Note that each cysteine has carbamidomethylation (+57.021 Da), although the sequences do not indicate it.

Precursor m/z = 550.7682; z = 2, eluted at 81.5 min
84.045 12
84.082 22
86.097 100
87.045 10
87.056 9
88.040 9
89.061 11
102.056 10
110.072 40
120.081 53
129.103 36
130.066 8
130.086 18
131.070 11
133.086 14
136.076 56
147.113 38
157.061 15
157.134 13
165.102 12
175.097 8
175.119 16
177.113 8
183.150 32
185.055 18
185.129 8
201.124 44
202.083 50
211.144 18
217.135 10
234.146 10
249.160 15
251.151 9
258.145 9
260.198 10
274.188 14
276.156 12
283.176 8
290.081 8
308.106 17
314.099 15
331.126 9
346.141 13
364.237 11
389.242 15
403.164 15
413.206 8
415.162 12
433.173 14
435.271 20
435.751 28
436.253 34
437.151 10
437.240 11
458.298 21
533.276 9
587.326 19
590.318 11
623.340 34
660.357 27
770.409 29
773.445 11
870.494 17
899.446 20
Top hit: SNEFAYLEK, probability 99%
Chemical formula: C50H73N11O17; Monoisotopic mass: 1099.5186 Da; Backbone bonds with an ion: 6 of 8; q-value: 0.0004; Taxon: Saccharomyces cerevisiae
Assigned peaks:
mz,ion
86.097,imm L/I
136.076,imm Y
120.081,imm F
202.083,b2
147.113,y1
129.103,y1-H2O
623.340,y5
770.409,y6
84.082,imm K-NH3
899.446,y7
130.086,y1-NH3
185.055,b2-NH3
314.099,b3-NH3
389.242,y3
276.156,y2
84.045,imm E-H2O
102.056,imm E
87.056,imm N
331.126,b3
258.145,y2-H2O
Looks chimeric with: DLPISDPTLK [z=2] - y2 260.198, y4 458.298, y6 660.357, y7 773.445, y8 870.494

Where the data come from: The sample was prepared from Saccharomyces cerevisiae. Conditions of this sample: treatment: anti-FLAG pull-down (bait Xrn1-FLAG); extract: SDS-PAGE in-gel tryptic digest. Proteolytic enzyme: trypsin. Fragmentation: HCD; instrument: Q Exactive.